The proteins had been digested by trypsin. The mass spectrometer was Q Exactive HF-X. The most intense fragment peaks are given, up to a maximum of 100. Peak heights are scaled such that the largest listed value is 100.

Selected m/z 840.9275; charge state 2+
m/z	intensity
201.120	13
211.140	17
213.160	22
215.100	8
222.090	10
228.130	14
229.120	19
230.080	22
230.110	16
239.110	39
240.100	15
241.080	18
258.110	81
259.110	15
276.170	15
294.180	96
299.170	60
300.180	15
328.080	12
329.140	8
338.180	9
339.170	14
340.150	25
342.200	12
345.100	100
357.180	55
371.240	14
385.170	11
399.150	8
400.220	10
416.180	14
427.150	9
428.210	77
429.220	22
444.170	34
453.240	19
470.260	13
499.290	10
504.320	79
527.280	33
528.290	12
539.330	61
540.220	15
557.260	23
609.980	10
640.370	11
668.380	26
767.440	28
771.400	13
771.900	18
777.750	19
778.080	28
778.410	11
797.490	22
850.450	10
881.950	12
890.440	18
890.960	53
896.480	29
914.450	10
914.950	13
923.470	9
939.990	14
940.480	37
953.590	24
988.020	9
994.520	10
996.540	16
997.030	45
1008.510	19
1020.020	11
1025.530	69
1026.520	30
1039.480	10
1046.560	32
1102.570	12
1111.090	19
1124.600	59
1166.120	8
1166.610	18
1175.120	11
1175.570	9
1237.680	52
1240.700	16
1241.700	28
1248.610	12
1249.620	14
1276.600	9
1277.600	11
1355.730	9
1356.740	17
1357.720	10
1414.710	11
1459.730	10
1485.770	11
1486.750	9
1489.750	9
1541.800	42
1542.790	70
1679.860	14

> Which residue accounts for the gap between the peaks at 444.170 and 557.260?
Difference 113.090, in line with leucine or isoleucine (L/I) (residue mass 113.084).

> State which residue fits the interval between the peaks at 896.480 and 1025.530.
With a residue mass of 129.043, glutamate (E) matches the gap of 129.050.

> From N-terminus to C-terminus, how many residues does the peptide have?
15 residues long.

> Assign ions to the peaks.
[(230.080, "b2"), (328.080, "b3-NH3"), (342.200, "internal LVE"), (345.100, "b3"), (371.240, "y3"), (416.180, "a4"), (427.150, "b4-NH3"), (444.170, "b4"), (539.330, "y5"), (540.220, "b5-NH3"), (557.260, "b5"), (668.380, "y6"), (767.440, "y7"), (896.480, "y8"), (1008.510, "y9-NH3"), (1025.530, "y9"), (1124.600, "y10"), (1237.680, "y11")]

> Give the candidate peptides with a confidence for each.
DNDVLVEEVEPAPVR [99%]